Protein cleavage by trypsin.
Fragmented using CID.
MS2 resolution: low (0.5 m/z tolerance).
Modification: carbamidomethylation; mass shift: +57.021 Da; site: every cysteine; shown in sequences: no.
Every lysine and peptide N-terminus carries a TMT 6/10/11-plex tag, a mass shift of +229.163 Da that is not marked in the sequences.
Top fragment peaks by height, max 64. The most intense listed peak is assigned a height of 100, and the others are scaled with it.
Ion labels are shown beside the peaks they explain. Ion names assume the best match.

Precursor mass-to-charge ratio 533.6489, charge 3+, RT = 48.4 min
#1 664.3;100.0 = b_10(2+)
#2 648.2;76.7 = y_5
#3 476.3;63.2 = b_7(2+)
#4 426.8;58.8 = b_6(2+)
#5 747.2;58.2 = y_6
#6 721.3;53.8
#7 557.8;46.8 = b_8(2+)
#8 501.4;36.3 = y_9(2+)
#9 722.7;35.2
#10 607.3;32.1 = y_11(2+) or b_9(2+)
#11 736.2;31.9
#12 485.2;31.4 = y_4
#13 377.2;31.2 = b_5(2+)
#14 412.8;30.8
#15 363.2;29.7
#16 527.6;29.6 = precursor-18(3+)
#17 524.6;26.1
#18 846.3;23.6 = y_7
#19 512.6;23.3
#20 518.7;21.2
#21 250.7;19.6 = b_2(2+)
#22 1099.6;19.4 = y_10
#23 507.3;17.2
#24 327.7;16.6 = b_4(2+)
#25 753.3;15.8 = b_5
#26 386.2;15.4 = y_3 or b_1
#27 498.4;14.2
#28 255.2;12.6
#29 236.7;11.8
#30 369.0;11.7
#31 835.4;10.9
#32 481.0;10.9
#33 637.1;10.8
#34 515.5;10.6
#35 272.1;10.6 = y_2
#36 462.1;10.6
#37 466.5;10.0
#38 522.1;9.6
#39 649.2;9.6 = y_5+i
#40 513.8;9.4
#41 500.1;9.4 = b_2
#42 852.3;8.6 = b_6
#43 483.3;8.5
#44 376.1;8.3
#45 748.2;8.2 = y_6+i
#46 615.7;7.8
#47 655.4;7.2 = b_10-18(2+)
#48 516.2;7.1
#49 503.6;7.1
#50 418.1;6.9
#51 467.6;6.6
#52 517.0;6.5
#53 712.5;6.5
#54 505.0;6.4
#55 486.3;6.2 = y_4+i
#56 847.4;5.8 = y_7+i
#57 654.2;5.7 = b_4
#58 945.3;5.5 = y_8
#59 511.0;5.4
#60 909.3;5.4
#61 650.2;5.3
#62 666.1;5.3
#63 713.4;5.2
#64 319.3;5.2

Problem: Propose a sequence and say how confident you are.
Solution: RNPGVVVYVNPR 0.99